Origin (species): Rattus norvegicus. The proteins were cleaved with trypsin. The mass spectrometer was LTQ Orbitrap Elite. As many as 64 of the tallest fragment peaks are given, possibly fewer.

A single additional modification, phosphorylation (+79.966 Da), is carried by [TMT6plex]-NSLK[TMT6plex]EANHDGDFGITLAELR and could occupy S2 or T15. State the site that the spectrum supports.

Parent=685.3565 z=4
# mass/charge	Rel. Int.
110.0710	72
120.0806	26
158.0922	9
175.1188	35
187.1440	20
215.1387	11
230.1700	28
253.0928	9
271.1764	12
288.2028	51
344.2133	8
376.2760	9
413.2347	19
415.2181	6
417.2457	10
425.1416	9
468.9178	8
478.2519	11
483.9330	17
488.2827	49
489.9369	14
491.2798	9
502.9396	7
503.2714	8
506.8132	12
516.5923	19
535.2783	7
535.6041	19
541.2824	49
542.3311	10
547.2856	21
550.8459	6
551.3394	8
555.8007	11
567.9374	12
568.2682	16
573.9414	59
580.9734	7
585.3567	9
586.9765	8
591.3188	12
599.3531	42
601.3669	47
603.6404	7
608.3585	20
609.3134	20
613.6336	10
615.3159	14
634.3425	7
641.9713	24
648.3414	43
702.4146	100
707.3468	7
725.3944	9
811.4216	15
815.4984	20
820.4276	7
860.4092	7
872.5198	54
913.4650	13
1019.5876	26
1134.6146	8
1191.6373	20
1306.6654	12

Localized to S2: [TMT6plex]-NS[Phospho]LK[TMT6plex]EANHDGDFGITLAELR. S2 accounts for b11+++ at 573.9414, y6 at 702.4146 and y8 at 872.5198, which T15 cannot do.

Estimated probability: 99%
Explained peaks:
110.0710: imm. H
120.0806: imm. F
158.0922: y1-NH3
175.1188: y1
187.1440: int IT-CO
215.1387: int IT
230.1700: whole tag
253.0928: int HD
271.1764: y2-NH3
288.2028: y2
344.2133: b1
413.2347: b2-H3PO4
415.2181: int TLAE
417.2457: y3
425.1416: int HDGD
478.2519: b8+++
488.2827: y4
491.2798: b4++
506.8132: b5-H3PO4++
516.5923: b9+++
535.6041: b10+++
542.3311: b6-H3PO4++
547.2856: b5-NH3++
555.8007: b5++
573.9414: b11+++
591.3188: b6++
599.3531: b7-H3PO4++
601.3669: y5
641.9713: b13+++
648.3414: b7++
702.4146: y6
725.3944: b9-H3PO4++
811.4216: b11-H3PO4++
815.4984: y7
860.4092: b11++
872.5198: y8
913.4650: b13-H3PO4++
1019.5876: y9
1134.6146: y10
1191.6373: y11
1306.6654: y12